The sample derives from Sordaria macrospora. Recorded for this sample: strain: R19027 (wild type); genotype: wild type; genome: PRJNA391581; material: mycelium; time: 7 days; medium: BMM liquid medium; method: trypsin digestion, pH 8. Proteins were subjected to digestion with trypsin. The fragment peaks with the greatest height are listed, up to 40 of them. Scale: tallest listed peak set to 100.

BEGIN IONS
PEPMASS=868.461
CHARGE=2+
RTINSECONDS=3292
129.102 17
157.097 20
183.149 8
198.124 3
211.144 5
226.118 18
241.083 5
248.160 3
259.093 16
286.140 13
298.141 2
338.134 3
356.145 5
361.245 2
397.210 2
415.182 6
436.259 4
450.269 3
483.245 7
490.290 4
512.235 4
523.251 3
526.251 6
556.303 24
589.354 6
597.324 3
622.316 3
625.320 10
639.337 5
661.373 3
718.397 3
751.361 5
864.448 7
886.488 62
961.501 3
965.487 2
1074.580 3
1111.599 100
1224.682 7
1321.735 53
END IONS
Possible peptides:
* GVEEPLPQPAEVEITK | confident, 99%
Mods: none
Chemical formula: C77H126N18O27
Calculated mass: 1734.9040 Da
Intensity explained: 93%
Cleavages seen: 11 of 15
Species: Sordaria macrospora
Neutral mass: 1734.907 Da
Peptide ends: one end was not made by the enzyme
Order not fixed by the main ion series: G1-V2, P7-Q8, P9-A10, T15-K16
Peaks accounted for:
ion	m/z
a2	129.102
b2	157.097
PL-CO internal	183.149
PQ-CO internal	198.124
PL internal	211.144
PQ internal	226.118
EE-H2O internal	241.083
y2	248.160
EE internal	259.093
b3	286.140
PAE internal	298.141
EEP-H2O internal	338.134
EEP internal	356.145
y3	361.245
PAEV internal	397.210
b4	415.182
y4	490.290
b5	512.235
PQPAE internal	523.251
PAEVE internal	526.251
y10++	556.303
y5	589.354
a6	597.324
PQPAEV internal	622.316
b6	625.320
PAEVEI internal	639.337
y12++	661.373
y6	718.397
y8	886.488
y10	1111.599
y11	1224.682
y12	1321.735